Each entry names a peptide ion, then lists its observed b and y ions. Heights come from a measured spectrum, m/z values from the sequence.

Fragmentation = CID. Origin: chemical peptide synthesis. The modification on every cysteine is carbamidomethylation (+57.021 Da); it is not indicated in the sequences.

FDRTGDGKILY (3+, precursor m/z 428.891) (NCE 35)
182.08	21% y1
260.63	2% b4^2
263.10	4% b2
289.14	3% b5^2
295.17	3% y2
346.65	37% b6^2
354.70	9% y6^2
375.16	3% b7^2
383.21	3% y7^2
408.25	6% y3
419.20	3% b3
439.21	2% b8^2
495.75	10% b9^2
511.79	43% y9^2
520.25	4% b4
536.34	3% y4
552.30	48% b10^2
569.30	100% y10^2
577.27	11% b5
593.37	22% y5
692.30	2% b6
708.39	5% y6
765.41	1% y7
877.42	2% b8

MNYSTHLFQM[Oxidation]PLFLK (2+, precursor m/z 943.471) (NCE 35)
407.27	25% y3
409.15	12% b3
617.40	69% y5
635.27	6% b10^2
645.36	6% y10^2
695.88	12% y11^2
734.29	31% b6
739.40	19% y12^2
740.34	25% b12^2
764.44	38% y6
813.88	31% b13^2
820.93	31% y13^2
847.38	88% b7
870.42	19% b14^2
877.95	6% y14^2
892.50	31% y7
994.45	38% b8
1039.56	100% y8
1122.50	44% b9
1152.65	62% y9
1269.54	62% b10
1289.71	50% y10
1390.76	19% y11
1477.79	12% y12
1479.68	25% b12
1626.74	19% b13
1739.83	6% b14

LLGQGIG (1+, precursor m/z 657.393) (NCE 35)
227.18	4% b2
246.14	1% y3
284.20	8% b3
374.20	4% y4
412.26	17% b4
431.22	18% y5
469.28	15% b5
544.31	3% y6
582.36	100% b6

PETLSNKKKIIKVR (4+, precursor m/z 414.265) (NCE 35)
175.12	3% y1
227.10	9% b2
258.19	3% y4^2
274.19	7% y2
295.55	1% y7^3
314.73	5% y5^2
328.15	4% b3
338.25	4% y8^3
342.87	2% b9^3
376.26	5% y9^3
378.78	47% y6^2
380.56	2% b10^3
385.71	1% b7^2
402.28	15% y3
405.27	22% y10^3
418.26	3% b11^3
441.23	3% b4
442.82	12% y7^2
449.75	2% b8^2
460.96	5% b12^3
476.65	100% y12^3
493.98	5% b13^3
506.87	5% y8^2
513.80	82% b9^2
515.37	12% y4
519.67	43% y13^3
528.27	1% b5
563.89	6% y9^2
570.34	3% b10^2
607.41	15% y10^2
626.88	2% b11^2
628.45	7% y5
642.31	2% b6
663.95	7% y11^2
756.55	2% y6

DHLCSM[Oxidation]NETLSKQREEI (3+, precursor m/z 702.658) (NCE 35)
253.09	20% b2
366.18	15% b3
401.72	1% y6^2
445.24	3% y7^2
502.18	5% b8^2
526.21	5% b4
546.29	5% y4
552.31	10% y9^2
552.71	8% b9^2
609.25	2% b10^2
613.24	2% b5
616.83	1% y10^2
652.77	7% b11^2
673.85	3% y11^2
674.35	15% y5
747.37	3% y12^2
760.28	3% b6
780.84	1% b13^2
790.88	20% y13^2
802.44	6% y6
870.90	84% y14^2
874.32	3% b7
889.47	17% y7
923.41	3% b15^2
927.44	100% y15^2
987.94	1% b16^2
1002.56	5% y8
1003.36	6% b8
1103.61	5% y9
1104.41	4% b9
1217.49	2% b10

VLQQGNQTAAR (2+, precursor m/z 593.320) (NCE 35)
175.12	7% y1
213.16	14% b2
246.16	16% y2
273.65	2% y5^2
317.19	19% y3
341.22	17% b3
359.19	2% y7^2
418.24	54% y4
423.21	2% y8^2
469.28	34% b4
487.24	100% y9^2
526.30	8% b5
543.79	23% y10^2
546.30	4% y5
640.34	8% b6
660.34	12% y6
717.36	80% y7
768.40	11% b7
845.42	77% y8
869.45	3% b8
940.48	15% b9
973.48	20% y9
1011.52	8% b10

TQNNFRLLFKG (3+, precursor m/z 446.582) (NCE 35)
230.11	13% b2
351.20	3% y3
367.24	2% y6^2
381.19	3% b6^2
437.73	4% b7^2
440.77	6% y7^2
464.29	2% y4
494.27	2% b8^2
497.80	8% y8^2
554.82	100% y9^2
567.81	3% b9^2
577.37	6% y5
618.85	23% y10^2

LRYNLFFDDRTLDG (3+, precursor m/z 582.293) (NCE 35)
191.07	6% y2
330.70	3% b5^2
396.18	10% y7^2
404.23	21% b6^2
405.20	2% y4
433.26	1% b3
469.71	25% y8^2
477.76	12% b7^2
535.28	4% b8^2
543.25	10% y9^2
547.30	2% b4
561.30	2% y5
660.38	12% b5
670.84	8% b10^2
676.33	4% y6
721.36	17% b11^2
777.91	100% b12^2
791.35	15% y7
807.45	16% b6
835.42	15% b13^2
938.42	18% y8
954.52	1% b7
1085.49	1% y9

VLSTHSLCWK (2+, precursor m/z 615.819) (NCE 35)
213.16	7% b2
300.19	3% b3
333.19	7% y2
415.70	18% y6^2
466.23	10% y7^2
493.22	16% y3
509.74	100% y8^2
538.30	12% b5
542.77	2% b9^2
566.28	30% y9^2
606.31	44% y4
625.33	3% b6
693.34	32% y5
738.41	5% b7
830.40	21% y6
898.45	9% b8
931.45	11% y7
1018.48	40% y8
1084.52	8% b9

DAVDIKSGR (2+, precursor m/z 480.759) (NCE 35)
175.12	13% y1
187.07	33% b2
232.14	4% y2
280.68	24% y5^2
286.14	19% b3
319.17	44% y3
321.68	6% b6^2
338.19	41% y6^2
365.19	4% b7^2
387.73	100% y7^2
393.70	4% b8^2
401.17	43% b4
423.25	87% y8^2
447.27	76% y4
514.25	13% b5
560.35	63% y5
675.38	96% y6
729.38	4% b7
774.45	15% y7
786.40	6% b8